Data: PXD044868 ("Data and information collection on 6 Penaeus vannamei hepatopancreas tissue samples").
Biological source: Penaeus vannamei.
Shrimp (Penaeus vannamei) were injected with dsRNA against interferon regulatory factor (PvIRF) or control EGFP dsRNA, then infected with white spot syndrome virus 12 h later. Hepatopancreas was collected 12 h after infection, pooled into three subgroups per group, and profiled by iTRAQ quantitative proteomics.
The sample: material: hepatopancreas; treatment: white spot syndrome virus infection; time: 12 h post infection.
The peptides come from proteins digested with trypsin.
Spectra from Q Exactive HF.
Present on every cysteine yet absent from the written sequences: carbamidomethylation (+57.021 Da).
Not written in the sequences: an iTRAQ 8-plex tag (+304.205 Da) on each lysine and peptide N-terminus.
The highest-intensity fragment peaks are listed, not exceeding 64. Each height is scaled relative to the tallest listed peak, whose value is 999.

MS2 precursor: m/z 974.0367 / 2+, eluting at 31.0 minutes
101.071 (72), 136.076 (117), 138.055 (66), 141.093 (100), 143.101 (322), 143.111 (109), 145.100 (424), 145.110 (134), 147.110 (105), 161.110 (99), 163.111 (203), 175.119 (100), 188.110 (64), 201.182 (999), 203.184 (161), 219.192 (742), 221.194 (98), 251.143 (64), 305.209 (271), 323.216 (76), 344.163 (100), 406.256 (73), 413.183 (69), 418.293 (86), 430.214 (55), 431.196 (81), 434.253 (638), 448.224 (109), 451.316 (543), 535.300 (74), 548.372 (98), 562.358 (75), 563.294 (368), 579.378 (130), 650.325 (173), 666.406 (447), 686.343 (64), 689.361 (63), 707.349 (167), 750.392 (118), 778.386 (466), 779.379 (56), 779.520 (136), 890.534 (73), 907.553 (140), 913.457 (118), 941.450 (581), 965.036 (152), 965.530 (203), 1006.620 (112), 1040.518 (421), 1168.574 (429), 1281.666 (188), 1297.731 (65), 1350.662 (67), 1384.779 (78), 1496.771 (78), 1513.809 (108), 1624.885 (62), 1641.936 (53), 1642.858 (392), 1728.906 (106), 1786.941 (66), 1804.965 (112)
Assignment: EESGAYVQISQK
Confidence: near certain, 99%
Modifications: only the fixed ones
Elemental formula: C71[13C]14H139N21[15N]2O28
Calculated monoisotopic mass: 1946.0570 Da
Error: +0.9 ppm
Intensity explained: 54%
Bond coverage: 11 of 11
Observed mass: 1946.059 Da
Annotated peaks: Imm-Q = 101.07, Imm-Y = 136.08, whole tag = 305.21, a1 = 406.26, b1 = 434.25, y1 = 451.32, a2 = 535.30, y2-NH3 = 562.36, b2 = 563.29, y2 = 579.38, b3 = 650.33, y3 = 666.41, b4 = 707.35, a5 = 750.39, b5 = 778.39, y5-NH3 = 890.53, y5 = 907.55, a6 = 913.46, b6 = 941.45, p-H2O^2 = 965.04, p-NH3^2 = 965.53, y6 = 1006.62, b7 = 1040.52, b8 = 1168.57, b9 = 1281.67, y9 = 1297.73, b10-H2O = 1350.66, y10 = 1384.78, b11 = 1496.77, y11 = 1513.81